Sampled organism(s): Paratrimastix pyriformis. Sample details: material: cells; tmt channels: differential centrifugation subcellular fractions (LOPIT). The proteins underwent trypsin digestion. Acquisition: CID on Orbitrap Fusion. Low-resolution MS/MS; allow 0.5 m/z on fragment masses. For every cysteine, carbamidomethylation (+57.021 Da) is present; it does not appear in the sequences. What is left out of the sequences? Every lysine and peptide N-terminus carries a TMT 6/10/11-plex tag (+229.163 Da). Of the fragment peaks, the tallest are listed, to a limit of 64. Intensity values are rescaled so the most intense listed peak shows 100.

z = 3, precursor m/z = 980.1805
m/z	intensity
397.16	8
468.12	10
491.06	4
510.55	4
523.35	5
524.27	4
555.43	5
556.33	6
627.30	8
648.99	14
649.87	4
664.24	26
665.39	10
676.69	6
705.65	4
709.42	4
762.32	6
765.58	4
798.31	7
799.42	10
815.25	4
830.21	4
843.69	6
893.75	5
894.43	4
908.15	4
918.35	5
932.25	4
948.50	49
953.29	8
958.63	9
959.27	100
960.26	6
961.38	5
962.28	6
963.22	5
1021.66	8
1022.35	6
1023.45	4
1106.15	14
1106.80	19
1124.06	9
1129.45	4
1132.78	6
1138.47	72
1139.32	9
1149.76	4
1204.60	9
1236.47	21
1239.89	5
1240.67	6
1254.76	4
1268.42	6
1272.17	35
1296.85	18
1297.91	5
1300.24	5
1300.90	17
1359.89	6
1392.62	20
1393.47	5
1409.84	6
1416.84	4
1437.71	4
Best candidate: AGSM[Oxidation]GIMSGSEYLIFQKPVAGPSH (80%) or AGSMGIM[Oxidation]SGSEYLIFQKPVAGPSH (20%)
From protein: Sterol 4-C-methyltransferase strm-1 (PAPYR_9081, A0ABQ8UBX8) | Observed mass: 2937.520 Da
Fragment ions under the best match:
y4	397.16
y5	468.12
y7	664.24
y8	1021.66
y9	1149.76
y10	1296.85
y11	1409.84
y13++	843.69
y14++	908.15
b6	762.32
b16++	959.27
b17++	1138.47
b20++	1272.17
b21++	1300.24
b8-H2O	962.28
y10++ or b5	648.99
b19++ or b11-NH3	1236.47
b23++ or y11-NH3	1392.62
y7 M+1	665.39
y10 M+1	1297.91